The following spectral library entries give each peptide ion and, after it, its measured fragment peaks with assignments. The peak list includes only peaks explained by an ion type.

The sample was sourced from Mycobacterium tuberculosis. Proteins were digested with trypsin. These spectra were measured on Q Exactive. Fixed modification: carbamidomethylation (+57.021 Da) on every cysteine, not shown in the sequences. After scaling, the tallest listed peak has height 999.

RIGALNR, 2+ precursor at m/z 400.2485
112.087 214 immonium R-NH3
157.108 144 y1-H2O
158.094 214 y1-NH3
175.118 999 y1
253.166 159 b2-NH3
270.192 124 b2
272.139 147 y2-NH3
391.734 190 prec-NH3²⁺
398.249 269 b4
511.335 124 b5
530.305 186 y5
625.385 168 b6
643.394 406 y6
Estimated confidence: secure

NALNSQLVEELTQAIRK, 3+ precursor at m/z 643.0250
158.091 999 a2
186.087 640 b2
201.123 112 internal-VE-CO
216.097 283 internal-SQ
228.136 118 internal-LN
229.119 95 internal-VE
242.149 84 internal-QL
281.163 86 b3-H2O
282.147 139 b3-NH3
299.174 452 b3
303.213 208 y2
330.141 224 internal-NSQ
487.338 143 y4
615.399 219 y5
716.442 416 y6
741.393 94 b7
829.510 236 y7
958.578 300 y8
1087.609 682 y9
1186.678 561 y10
1299.742 191 y11
Estimated confidence: secure

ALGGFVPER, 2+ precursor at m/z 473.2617
120.080 184 immonium F
157.134 919 a2
175.118 334 y1
185.129 269 b2
262.120 199 internal-GGF
384.187 172 y3-NH3
401.218 353 y3
500.284 207 y4
647.355 160 y5
704.372 180 y6
761.404 999 y7
Estimated confidence: secure

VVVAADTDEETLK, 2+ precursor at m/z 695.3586
129.103 321 y1-H2O
130.086 79 y1-NH3
143.118 208 internal-VA-CO
147.113 169 y1
171.113 319 internal-VA
171.149 999 a2
187.072 73 internal-AD
199.145 986 b2
242.149 121 internal-VAA
270.183 76 internal-VVA
298.214 292 b3
341.219 75 internal-VVAA
361.243 126 y3
619.319 118 y5
835.415 170 y7
950.441 207 y8
1021.485 496 y9
1074.485 65 y10-H2O
1092.487 426 y10
1191.560 432 y11
Estimated confidence: secure

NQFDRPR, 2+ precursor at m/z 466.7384
175.121 528 y1
226.078 313 b2-NH3
243.107 409 b2
272.173 999 y2
428.276 334 y3
526.265 378 y4-NH3
673.345 347 y5-NH3
Estimated confidence: secure